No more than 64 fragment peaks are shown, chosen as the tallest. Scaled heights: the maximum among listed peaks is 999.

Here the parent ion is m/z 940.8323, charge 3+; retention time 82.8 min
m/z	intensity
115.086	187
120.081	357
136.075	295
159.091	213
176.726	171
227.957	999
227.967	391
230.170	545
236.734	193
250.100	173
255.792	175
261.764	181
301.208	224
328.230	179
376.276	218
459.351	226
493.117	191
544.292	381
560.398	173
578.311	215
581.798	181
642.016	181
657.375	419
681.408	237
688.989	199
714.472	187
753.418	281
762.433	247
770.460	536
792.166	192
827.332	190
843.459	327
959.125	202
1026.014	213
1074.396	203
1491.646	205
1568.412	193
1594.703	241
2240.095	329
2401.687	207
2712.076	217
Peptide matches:
  [TMT6plex]-AAGDLIPWNVAEQYGDRDFPK[TMT6plex]: 90%
Mods: a TMT 6/10/11-plex tag on the N-terminus and a TMT 6/10/11-plex tag on K21
Molecular formula: C123[13C]8H196N30[15N]2O37
Precursor mass error: +3.6 ppm
Explained intensity: 31%
Backbone bonds with an ion: 5 of 20
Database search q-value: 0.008
Species: Drosophila melanogaster
Peak identities:
- tag ion, 230.170
- b_6, 770.460
- b_5, 657.375
- b_4, 544.292
- immonium F, 120.081
- immonium Y, 136.075
- b_1, 301.208
- y_1, 376.276
- y_15(2+), 1026.014
- immonium W, 159.091

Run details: The sample analysed here came from Drosophila melanogaster. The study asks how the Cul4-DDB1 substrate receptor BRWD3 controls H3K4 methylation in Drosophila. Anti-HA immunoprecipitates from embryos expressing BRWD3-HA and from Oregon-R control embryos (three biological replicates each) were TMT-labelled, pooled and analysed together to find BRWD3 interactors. Experimental condition: material: embryos; time: 18-24 h after egg laying; extract: anti-HA immunoprecipitation; mixed conditions: BRWD3-HA IP and Oregon-R control IP, 3 replicates each. Cleavage enzyme: trypsin. Mass spectrometer: Orbitrap Fusion. Fragmentation method: HCD.